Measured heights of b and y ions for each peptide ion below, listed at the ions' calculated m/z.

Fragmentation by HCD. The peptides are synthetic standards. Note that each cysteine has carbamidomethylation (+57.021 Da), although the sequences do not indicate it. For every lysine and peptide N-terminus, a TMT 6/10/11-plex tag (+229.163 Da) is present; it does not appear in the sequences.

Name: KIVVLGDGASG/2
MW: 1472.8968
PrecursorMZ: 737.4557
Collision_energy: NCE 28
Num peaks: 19
163.071 60 y2+
234.108 20 y3+
463.178 40 y6+
506.370 250 b5++
534.881 70 b6++
576.262 40 y7+
587.428 50 b1+
592.394 619 b7++
620.905 699 b8++
656.424 999 b9++
675.331 20 y8+
699.940 410 b10++
799.581 50 b3+
898.649 70 b4+
1011.733 50 b5+
1068.755 10 b6+
1183.781 20 b7+
1240.803 20 b8+
1311.840 10 b9+

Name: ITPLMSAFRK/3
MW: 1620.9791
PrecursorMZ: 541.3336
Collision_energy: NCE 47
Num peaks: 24
266.692 20 y2++
340.226 20 y3++
343.254 659 b1+
375.745 30 y4++
376.276 589 y1+
419.261 40 y5++
444.302 999 b2+
484.781 40 y6++
532.377 20 y2+
589.849 220 y8++
623.863 20 b9++
640.373 90 y9++
654.439 330 b4+
679.445 10 y3+
750.482 20 y4+
785.479 60 b5+
837.514 50 y5+
872.511 50 b6+
943.548 20 b7+
968.555 60 y6+
1081.639 60 y7+
1090.617 20 b8+
1178.692 90 y8+
1279.739 10 y9+

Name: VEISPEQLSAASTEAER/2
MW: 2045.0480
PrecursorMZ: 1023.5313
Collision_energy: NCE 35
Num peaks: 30
175.119 300 y1+
304.162 20 y2+
329.239 390 b1+
375.199 210 y3+
458.281 999 b2+
504.241 30 y4+
571.365 430 b3+
605.289 40 y5+
658.397 539 b4+
692.321 100 y6+
755.450 10 b5+
763.358 90 y7+
834.395 80 y8+
884.493 140 b6+
921.427 170 y9+
1012.551 180 b7+
1034.511 110 y10+
1125.635 90 b8+
1162.570 180 y11+
1212.667 60 b9+
1283.704 50 b10+
1291.612 40 y12+
1354.742 50 b11+
1388.665 569 y13+
1441.774 20 b12+
1475.697 430 y14+
1588.781 210 y15+
1671.864 20 b14+
1717.824 230 y16+
1871.944 70 b16+

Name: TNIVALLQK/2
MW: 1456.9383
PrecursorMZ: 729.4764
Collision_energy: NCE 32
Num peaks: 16
331.218 380 b1+
376.276 599 y1+
445.261 430 b2+
504.334 619 y2+
558.345 809 b3+
617.418 649 y3+
657.413 879 b4+
728.450 779 b5+
730.502 529 y4+
801.540 999 y5+
841.534 749 b6+
900.608 839 y6+
954.619 539 b7+
1013.692 190 y7+
1082.677 280 b8+
1127.735 340 y8+

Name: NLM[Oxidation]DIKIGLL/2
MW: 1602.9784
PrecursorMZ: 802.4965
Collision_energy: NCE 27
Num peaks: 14
344.213 190 b1+
457.297 170 b2+
595.354 340 b6++
604.333 80 b3+
651.896 589 b7++
680.407 250 b8++
719.360 509 b4+
736.949 999 b9++
772.549 150 y5+
832.444 100 b5+
885.633 480 y6+
1000.660 60 y7+
1147.696 50 y8+
1260.780 40 y9+